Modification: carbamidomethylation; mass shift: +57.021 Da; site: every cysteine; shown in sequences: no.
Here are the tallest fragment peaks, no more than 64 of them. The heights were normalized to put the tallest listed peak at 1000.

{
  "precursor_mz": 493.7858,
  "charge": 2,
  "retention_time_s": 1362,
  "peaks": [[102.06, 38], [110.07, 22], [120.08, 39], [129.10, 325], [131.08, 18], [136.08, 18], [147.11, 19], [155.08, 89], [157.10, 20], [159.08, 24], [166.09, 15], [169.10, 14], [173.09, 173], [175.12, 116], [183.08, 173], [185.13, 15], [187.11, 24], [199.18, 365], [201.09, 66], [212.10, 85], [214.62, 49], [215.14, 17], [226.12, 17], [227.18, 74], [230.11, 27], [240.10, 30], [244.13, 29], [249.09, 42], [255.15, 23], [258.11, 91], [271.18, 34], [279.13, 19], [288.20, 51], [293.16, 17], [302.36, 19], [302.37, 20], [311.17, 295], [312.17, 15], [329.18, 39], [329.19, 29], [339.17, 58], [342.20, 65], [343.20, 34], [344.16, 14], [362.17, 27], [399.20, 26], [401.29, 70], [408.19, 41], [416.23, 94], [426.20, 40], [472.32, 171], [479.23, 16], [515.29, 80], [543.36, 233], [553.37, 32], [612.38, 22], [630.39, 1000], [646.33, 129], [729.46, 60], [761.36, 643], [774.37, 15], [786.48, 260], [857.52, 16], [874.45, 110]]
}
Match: EAGVSAALIR
ID confidence: almost certain
PTMs: none
Precursor mass error: +1.4 ppm
Bonds covered: 9 of 9
Neutral mass: 985.557 Da
Order taken from the database: none
Annotated peaks: 175.12 [y(1)], 288.20 [y(2)], 401.29 [y(3)], 472.32 [y(4)], 543.36 [y(5)], 630.39 [y(6)], 729.46 [y(7)], 786.48 [y(8)], 857.52 [y(9)], 201.09 [b(2)], 258.11 [b(3)], 271.18 [y(2)-NH3], 612.38 [y(6)-H2O], 183.08 [b(2)-H2O], 240.10 [b(3)-H2O], 339.17 [b(4)-H2O], 426.20 [b(5)-H2O], 102.06 [a(1)], 173.09 [a(2)], 230.11 [a(3)], 129.10 [GV-CO internal], 131.08 [SA-CO internal], 157.10 [GV internal], 159.08 [SA internal], 169.10 [VS-H2O internal], 185.13 [AL internal], 187.11 [VS internal], 226.12 [GVS-H2O internal], 244.13 [GVS internal], 329.18 [VSAA internal], 343.20 [SAAL internal]
Probably co-isolated: IIDMVSGPR/2 at m/z 494.27, with 227.18 [b(2)], 329.19 [y(3)], 342.20 [b(3)], 416.23 [y(4)], 515.29 [y(5)], 646.33 [y(6)], 761.36 [y(7)], 874.45 [y(8)]

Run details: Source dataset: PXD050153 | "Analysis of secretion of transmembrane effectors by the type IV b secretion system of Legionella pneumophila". Sample origin: Legionella pneumophila. Protease used: trypsin. MS/MS on Q Exactive, fragmentation by HCD.